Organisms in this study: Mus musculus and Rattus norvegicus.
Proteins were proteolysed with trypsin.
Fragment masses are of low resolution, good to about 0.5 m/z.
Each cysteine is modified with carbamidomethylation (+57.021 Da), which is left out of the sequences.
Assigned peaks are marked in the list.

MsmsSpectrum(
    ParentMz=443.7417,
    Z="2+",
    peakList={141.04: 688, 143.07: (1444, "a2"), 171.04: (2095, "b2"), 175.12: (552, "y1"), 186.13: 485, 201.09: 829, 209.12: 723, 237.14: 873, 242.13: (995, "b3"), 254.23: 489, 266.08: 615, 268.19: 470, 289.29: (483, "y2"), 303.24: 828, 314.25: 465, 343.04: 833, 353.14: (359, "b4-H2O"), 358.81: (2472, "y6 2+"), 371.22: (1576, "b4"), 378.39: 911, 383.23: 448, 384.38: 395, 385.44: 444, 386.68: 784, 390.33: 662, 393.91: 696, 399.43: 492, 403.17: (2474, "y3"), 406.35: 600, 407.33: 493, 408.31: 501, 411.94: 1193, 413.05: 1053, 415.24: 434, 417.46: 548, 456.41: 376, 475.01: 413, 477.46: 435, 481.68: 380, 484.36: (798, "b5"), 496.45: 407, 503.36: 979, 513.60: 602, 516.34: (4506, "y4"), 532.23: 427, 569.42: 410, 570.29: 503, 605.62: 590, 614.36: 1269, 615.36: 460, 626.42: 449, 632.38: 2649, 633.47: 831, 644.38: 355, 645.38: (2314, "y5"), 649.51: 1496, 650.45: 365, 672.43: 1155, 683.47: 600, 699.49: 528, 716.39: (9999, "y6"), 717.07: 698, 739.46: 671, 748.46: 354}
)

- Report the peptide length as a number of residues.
  8 residues long.

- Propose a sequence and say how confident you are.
  AVAELNNR
Assignment confidence: 99%

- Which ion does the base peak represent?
  The peak at m/z 716.39 comes from y6, that is, the last 6 residues (AELNNR), charge 1+.